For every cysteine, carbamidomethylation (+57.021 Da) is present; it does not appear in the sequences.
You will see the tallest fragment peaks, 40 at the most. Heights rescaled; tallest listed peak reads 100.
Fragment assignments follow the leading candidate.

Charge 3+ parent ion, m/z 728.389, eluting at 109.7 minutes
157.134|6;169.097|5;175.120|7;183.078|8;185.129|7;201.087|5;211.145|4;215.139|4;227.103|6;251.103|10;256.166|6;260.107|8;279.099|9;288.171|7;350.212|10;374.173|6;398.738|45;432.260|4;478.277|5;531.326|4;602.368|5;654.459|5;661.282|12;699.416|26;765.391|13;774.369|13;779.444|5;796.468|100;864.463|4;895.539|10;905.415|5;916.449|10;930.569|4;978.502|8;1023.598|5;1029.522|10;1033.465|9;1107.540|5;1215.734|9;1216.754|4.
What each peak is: 175.120 [y1], 432.260 [y4], 531.326 [y5], 602.368 [y6], 699.416 [y7], 350.212 [y7 2+], 796.468 [y8], 398.738 [y8 2+], 895.539 [y9], 1023.598 [y10], 256.166 [b3], 916.449 [b9], 1029.522 [b10], 779.444 [y8-NH3], 157.134 [internal AL-CO], 169.097 [internal PA], 185.129 [internal AL], 211.145 [internal LP], 227.103 [internal PE], 260.107 [internal MQ], 374.173 [internal PEF], 661.282 [internal PEFTGE]
Top candidate: AALPEFTGEIMQVPPAVSAVR, 99%
Share of listed intensity explained: 71%
Observed mass: 2182.145 Da
Residues the ladder does not order: A1-L3, P4-E9, S18-V20

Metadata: The material is from Paracoccus denitrificans PD1222. Experimental condition: strain: PD1222; material: cells; time: mid-exponential phase; extract: SDS lysate, tryptic peptides (SP3). The proteins were cleaved with trypsin. MS used: Q Exactive.